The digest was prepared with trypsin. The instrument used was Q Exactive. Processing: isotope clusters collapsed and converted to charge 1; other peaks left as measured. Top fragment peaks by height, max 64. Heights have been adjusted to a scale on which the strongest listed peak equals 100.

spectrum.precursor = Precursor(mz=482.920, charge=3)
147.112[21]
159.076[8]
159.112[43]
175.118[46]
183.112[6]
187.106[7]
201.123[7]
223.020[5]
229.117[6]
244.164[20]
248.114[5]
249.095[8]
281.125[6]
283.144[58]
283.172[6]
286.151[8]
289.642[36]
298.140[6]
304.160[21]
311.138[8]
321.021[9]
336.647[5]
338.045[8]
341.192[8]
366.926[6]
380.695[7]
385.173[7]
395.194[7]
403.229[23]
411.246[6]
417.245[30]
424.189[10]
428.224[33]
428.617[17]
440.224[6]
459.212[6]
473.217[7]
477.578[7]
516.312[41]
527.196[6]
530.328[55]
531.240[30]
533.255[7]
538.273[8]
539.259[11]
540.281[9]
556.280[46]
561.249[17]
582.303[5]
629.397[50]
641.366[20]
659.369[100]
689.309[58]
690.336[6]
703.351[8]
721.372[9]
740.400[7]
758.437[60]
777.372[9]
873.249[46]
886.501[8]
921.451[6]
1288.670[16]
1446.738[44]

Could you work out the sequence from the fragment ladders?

Precursor (3+) at m/z 482.920: neutral mass 1445.738 Da.

In the y series, reading runs from the C-terminus and begins at water plus a proton (19.018):
y1 175.118: +156.100 = R
y2 304.160: +129.042 = E
y3 417.245: +113.085 = L/I
y4 530.328: +113.083 = L/I
y5 659.369: +129.041 = E
y6 758.437: +99.068 = V
y7 886.501: +128.064 = Q
y? 1288.670: +402.169 = a gap that this step does not resolve
Final y -> MH+: 158.08 = a gap that could be A + S, or G + T

b ladder from the N-terminus, baseline proton = 1.007:
b2 159.076: +158.069 = a gap that could be A + S, or G + T
b4 424.189: +265.113 = a gap that could be H + Q
b5 561.249: +137.060 = H
b6 689.309: +128.060 = Q

Result: <158.069><265.113>HQVELLER, incomplete where a mass is shown. Any L could be I.

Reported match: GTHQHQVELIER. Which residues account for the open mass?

The gap of 158.069 is GT, calculated 158.069.
The gap of 265.113 is HQ, calculated 265.117.
Its calculated mass is 1445.738 Da, and the precursor gives 1445.738.

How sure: very strong, 99%
Fragment ions: [(159.076, "b2"), (175.118, "y1"), (281.125, "b5^2"), (286.151, "y2-H2O"), (304.160, "y2"), (336.647, "b6-NH3^2"), (417.245, "y3"), (424.189, "b4"), (459.212, "b8^2"), (530.328, "y4"), (531.240, "internal HQHQ"), (533.255, "a5"), (561.249, "b5"), (659.369, "y5"), (689.309, "b6"), (758.437, "y6"), (886.501, "y7"), (1288.670, "y10"), (1446.738, "p")]